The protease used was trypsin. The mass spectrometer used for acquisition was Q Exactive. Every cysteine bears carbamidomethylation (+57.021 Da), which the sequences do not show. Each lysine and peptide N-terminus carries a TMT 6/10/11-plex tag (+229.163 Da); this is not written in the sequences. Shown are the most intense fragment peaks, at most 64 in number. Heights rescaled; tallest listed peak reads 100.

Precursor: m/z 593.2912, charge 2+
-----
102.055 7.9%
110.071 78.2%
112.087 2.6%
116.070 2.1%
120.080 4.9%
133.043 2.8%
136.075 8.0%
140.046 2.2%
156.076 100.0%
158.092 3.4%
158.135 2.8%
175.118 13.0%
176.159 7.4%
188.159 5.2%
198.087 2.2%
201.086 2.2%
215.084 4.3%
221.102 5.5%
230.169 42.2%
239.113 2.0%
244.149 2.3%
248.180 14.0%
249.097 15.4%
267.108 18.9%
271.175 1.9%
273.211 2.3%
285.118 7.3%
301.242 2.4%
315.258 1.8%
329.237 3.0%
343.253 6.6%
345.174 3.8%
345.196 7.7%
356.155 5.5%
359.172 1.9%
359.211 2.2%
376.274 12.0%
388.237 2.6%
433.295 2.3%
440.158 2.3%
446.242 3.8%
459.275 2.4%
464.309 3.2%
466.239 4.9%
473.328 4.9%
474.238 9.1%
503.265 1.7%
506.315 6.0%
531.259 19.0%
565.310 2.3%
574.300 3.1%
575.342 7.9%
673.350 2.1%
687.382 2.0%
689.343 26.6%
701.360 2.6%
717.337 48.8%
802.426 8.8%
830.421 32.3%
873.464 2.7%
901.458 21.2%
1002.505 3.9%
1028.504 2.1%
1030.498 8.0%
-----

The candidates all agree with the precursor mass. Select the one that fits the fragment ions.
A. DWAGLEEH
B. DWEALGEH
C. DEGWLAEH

Option C, DEGWLAEH.

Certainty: 0.99
Ions assigned: 156.076 -> y1 | 110.071 -> imm. H | 717.337 -> b4 | 230.169 -> intact tag | 830.421 -> b5 | 689.343 -> a4 | 901.458 -> b6 | 531.259 -> b3 | 267.108 -> y2-18 | 474.238 -> b2 | 802.426 -> a5 | 1030.498 -> b7 | 102.055 -> imm. E | 345.196 -> b1 | 285.118 -> y2 | 356.155 -> y3 | 1002.505 -> a7 | 446.242 -> a2 | 873.464 -> a6 | 201.086 -> internal-AE | 503.265 -> a3